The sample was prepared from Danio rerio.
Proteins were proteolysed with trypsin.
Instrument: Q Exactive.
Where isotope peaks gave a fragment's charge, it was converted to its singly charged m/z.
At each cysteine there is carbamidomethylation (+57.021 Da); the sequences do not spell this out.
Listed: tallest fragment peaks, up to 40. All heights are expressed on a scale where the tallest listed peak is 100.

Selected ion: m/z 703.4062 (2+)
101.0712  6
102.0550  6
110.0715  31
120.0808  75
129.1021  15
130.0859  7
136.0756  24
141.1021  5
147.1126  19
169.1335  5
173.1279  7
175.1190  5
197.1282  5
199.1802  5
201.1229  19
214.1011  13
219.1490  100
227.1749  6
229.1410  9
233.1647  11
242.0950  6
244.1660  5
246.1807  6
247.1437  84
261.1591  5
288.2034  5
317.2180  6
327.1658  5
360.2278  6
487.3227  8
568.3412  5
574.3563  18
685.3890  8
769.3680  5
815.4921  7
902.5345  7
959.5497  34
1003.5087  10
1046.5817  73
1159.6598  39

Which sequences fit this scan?
  VFLSGSLQSGLAVK [99%]

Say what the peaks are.
Q immonium = 101.0712; F immonium = 120.0808; y1-H2O = 129.1021; y1-NH3 = 130.0859; y1 = 147.1126; internal LS-CO = 173.1279; internal LS = 201.1229; a2 = 219.1490; internal FL-CO = 233.1647; y2 = 246.1807; b2 = 247.1437; internal FL = 261.1591; y3 = 317.2180; b3 = 360.2278; y5 = 487.3227; y6 = 574.3563; y7-NH3 = 685.3890; y8 = 815.4921; y9 = 902.5345; y10 = 959.5497; y11 = 1046.5817; y12 = 1159.6598

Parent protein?
Titin isoform X1 (ttn.2, A0AC58GHF7), residues 13323 to 13336.

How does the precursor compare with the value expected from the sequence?
Referenced to the computed m/z of 703.4061, the error is +0.1 ppm.

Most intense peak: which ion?
The ion observed at m/z 219.1490 is a2. It represents the first 2 residues (VF), charge 1+, minus CO.

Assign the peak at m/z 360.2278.
m/z 360.2278 represents b3, namely the first 3 residues (VFL), charge 1+.